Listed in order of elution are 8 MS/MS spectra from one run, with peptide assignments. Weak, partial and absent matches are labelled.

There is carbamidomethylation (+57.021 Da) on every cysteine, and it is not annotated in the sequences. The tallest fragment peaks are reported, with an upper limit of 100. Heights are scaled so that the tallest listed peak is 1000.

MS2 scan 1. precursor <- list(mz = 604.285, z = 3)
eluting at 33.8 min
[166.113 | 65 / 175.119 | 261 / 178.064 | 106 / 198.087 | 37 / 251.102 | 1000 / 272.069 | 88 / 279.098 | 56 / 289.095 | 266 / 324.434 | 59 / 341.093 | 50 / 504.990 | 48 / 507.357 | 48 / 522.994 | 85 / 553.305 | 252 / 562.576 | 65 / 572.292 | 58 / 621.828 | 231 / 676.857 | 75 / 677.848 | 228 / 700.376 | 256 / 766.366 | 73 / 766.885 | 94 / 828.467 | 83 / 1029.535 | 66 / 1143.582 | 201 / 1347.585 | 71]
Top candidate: DYCQVNSNKFYSKR with an M+2 precursor
Confidence: 95%
Lower-ranked matches: nothing close
Peak labels:
175.119 y1+
553.305 y4+
700.376 y5+
828.467 y6+
1029.535 y8+
1143.582 y9+
572.292 y9++
621.828 y10++
279.098 b2+
676.857 y11-H2O++
251.102 a2+
289.095 int(CQ)

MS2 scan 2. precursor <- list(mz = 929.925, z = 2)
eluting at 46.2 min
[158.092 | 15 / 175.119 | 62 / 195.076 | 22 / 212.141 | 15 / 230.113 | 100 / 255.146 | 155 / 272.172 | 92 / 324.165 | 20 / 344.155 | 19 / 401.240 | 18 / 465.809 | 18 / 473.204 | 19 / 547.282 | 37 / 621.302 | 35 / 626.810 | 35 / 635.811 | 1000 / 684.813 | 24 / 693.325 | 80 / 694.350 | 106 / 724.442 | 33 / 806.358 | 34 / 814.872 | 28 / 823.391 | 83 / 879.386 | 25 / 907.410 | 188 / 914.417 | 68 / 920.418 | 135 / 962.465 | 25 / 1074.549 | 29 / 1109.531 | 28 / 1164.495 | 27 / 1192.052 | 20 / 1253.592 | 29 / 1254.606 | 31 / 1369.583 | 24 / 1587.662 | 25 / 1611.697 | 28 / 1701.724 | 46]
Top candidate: TQNEDGSFREFSTSPR with an M+1 precursor
Confidence: 99%
Lower-ranked matches: nothing close
Peak labels:
175.119 y1+
272.172 y2+
547.282 y5+
694.350 y6+
823.391 y7+
635.811 y11++
693.325 y12++
814.872 y14++
230.113 b2+
344.155 b3+
473.204 b4+
1164.495 b10+
158.092 y1-NH3+
255.146 y2-NH3+
806.358 y7-NH3+
962.465 y8-NH3+
1109.531 y9-NH3+
1253.592 y11-NH3+
626.810 y11-H2O++
684.813 y12-NH3++
1611.697 y14-NH3+
920.418 parent-H2O++
1254.606 y11-NH3+ 13C

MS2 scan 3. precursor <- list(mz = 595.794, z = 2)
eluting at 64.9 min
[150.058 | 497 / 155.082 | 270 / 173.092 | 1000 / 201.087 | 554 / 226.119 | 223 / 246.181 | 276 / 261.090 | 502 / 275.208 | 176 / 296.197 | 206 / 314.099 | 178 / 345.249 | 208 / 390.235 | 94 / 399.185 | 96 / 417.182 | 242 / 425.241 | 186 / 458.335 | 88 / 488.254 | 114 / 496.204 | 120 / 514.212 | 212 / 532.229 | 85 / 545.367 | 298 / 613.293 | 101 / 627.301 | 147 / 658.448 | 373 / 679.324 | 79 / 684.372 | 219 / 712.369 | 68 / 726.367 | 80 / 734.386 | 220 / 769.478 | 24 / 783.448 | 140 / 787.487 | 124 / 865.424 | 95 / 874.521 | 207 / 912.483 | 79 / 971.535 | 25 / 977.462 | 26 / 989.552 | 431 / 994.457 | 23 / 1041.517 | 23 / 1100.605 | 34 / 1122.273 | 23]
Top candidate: VKMEPVVEEM
Confidence: 99%
Lower-ranked matches: nothing close
Peak labels:
150.058 y1+
488.254 b4+
684.372 b6+
783.448 b7+
912.483 b8+
1041.517 b9+
261.090 y2-H2O+

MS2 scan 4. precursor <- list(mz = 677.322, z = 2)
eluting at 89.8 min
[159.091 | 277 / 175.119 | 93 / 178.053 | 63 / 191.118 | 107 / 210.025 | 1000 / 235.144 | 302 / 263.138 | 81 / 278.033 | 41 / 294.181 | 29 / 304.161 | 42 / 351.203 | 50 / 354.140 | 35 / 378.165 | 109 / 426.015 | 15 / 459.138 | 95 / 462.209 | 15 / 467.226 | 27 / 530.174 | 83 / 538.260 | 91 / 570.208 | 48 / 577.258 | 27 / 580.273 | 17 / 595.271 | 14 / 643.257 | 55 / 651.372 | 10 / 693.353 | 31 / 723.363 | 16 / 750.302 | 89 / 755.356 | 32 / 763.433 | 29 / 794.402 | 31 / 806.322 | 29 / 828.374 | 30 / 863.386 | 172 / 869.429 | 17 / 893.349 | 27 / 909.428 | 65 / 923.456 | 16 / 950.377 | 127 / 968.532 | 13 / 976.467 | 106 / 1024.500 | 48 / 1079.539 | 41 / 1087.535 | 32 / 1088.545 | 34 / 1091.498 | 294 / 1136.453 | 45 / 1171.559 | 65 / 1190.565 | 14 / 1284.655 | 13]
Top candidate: YVDILN(-nh3)DYAER
Confidence: 75%
Lower-ranked matches: nothing close
Peak labels:
175.119 y1+
304.161 y2+
538.260 y4+
750.302 y6+
863.386 y7+
976.467 y8+
1091.498 y9+
1190.565 y10+
263.138 b2+
378.165 b3+
235.144 a2+

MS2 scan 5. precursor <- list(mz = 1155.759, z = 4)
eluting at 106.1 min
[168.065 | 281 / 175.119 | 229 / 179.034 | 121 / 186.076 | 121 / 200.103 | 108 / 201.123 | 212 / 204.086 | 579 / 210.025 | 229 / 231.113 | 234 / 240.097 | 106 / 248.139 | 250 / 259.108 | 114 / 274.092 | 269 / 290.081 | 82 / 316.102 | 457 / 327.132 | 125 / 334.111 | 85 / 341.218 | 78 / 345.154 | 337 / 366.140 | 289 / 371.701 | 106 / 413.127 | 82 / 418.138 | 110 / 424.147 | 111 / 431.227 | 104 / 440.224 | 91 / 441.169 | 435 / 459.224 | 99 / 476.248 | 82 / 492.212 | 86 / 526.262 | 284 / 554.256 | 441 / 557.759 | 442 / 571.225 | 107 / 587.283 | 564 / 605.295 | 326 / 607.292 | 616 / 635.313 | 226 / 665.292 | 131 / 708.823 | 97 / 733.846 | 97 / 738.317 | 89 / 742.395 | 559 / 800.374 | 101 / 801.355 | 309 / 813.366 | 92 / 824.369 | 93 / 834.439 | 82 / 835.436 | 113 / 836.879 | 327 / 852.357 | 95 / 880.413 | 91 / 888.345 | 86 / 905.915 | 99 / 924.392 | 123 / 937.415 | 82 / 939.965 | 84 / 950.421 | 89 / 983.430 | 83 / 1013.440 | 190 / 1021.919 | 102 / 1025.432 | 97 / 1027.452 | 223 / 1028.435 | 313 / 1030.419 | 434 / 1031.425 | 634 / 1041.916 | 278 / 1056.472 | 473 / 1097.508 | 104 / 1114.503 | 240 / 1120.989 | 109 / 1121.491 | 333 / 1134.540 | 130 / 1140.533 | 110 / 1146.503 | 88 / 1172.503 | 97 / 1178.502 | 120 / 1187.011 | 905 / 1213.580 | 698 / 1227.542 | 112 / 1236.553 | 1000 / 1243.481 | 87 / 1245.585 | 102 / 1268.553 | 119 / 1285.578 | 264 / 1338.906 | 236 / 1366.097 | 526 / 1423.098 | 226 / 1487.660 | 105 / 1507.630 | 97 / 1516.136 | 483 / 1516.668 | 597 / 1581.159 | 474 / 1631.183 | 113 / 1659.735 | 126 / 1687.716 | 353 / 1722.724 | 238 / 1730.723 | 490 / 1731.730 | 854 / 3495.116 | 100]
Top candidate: QFSLEPDNNISGGVEGEDCVVMESNTHAWSDVPCDFTYRR with an M+2 precursor
Confidence: 80%
Lower-ranked matches: QFSLEPDNNISGGVEGEDCVVMESN(deam)THAWSDVPCDFTYRR with an M+1 precursor (10%)
Peak labels for the first candidate:
175.119 y1+
742.395 y5+
371.701 y5++
248.139 y5+++
1114.503 y8+
557.759 y8++
1213.580 y9+
607.292 y9++
801.355 y12++
836.879 y13++
1056.472 y17++
1120.989 y18++
824.369 y20+++
1285.578 y21++
1423.098 y23++
1487.660 y24++
1516.136 y25++
1730.723 y30++
476.248 b4+
605.295 b5+
1245.585 b11+
1507.630 y25-NH3++
259.108 b2-NH3+
345.154 b3-H2O+
459.224 b4-NH3+
587.283 b5-H2O+
1027.452 b9-H2O+
1028.435 b9-NH3+
1140.533 b10-H2O+
1227.542 b11-H2O+
327.132 int(PDN)
441.169 int(PDNN)
554.256 int(PDNNI)
1121.491 y18++ 13C

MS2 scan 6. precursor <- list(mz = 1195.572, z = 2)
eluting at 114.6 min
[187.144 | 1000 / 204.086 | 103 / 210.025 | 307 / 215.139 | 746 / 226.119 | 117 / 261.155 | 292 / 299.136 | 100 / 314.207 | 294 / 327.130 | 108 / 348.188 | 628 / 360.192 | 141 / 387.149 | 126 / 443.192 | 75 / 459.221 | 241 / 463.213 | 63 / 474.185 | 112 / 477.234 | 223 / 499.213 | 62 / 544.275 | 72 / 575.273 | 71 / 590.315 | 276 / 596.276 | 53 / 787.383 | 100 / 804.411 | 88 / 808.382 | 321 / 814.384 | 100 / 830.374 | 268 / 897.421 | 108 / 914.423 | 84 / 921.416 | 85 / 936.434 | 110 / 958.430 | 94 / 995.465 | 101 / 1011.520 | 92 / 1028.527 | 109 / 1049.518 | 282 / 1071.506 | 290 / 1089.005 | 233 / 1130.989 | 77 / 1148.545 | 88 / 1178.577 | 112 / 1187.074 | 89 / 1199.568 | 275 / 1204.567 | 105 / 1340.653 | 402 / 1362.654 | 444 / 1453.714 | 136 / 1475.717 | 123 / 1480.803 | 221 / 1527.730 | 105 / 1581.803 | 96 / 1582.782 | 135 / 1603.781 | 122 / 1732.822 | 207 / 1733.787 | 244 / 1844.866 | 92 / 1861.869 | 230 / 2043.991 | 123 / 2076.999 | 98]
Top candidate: no reliable match

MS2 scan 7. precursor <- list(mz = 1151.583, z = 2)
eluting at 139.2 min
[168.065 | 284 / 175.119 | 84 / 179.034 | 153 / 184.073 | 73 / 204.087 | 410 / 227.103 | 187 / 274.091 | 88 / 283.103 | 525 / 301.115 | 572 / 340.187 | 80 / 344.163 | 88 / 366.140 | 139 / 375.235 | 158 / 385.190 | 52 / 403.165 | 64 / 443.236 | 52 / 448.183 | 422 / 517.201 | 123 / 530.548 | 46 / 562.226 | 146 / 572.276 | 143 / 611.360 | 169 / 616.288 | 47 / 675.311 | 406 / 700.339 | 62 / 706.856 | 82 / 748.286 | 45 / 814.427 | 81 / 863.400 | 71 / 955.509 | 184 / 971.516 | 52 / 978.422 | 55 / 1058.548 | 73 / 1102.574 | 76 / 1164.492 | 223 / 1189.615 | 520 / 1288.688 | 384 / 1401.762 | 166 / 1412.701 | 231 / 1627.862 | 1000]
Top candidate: (fo)-SGQFNLPEIVSFGTWHVVTR
Confidence: 80%
Lower-ranked matches: S(fo)GQFNLPEIVSFGTWHVVTR (5%)
Peak labels for the first candidate:
175.119 y1+
375.235 y3+
611.360 y5+
955.509 y8+
1102.574 y9+
1189.615 y10+
1288.688 y11+
1401.762 y12+
1627.862 y14+
814.427 y14++
301.115 b3+
448.183 b4+
562.226 b5+
675.311 b6+
283.103 b3-H2O+
227.103 int(PE)
340.187 int(LPE)

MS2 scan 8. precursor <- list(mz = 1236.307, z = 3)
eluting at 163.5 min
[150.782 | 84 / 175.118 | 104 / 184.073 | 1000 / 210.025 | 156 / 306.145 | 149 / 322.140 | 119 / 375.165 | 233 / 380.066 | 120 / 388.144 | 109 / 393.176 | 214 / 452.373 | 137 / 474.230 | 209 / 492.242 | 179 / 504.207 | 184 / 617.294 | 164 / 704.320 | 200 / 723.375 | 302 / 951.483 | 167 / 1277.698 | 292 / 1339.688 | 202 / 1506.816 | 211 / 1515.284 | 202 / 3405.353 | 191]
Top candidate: VSSFAVSPNYEILFFASDILEVVNIIDFSGEKR with an M+1 precursor
Confidence: 45%
Lower-ranked matches: VSSFAVSPN(deam)YEILFFASDILEVVNIIDFSGEKR (10%)
Peak labels for the first candidate:
175.118 y1+
723.375 y6+
951.483 y8+
492.242 b5+
474.230 b5-H2O+
306.145 int(SFA)
322.140 int(SSF)
375.165 int(PNY)
393.176 int(SSFA)
504.207 int(PNYE)

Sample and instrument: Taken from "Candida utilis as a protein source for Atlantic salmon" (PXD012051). Species: Salmo salar. Sample conditions: material: blood plasma. Enzymatic digestion was performed using trypsin. Note that the instrument was Q Exactive.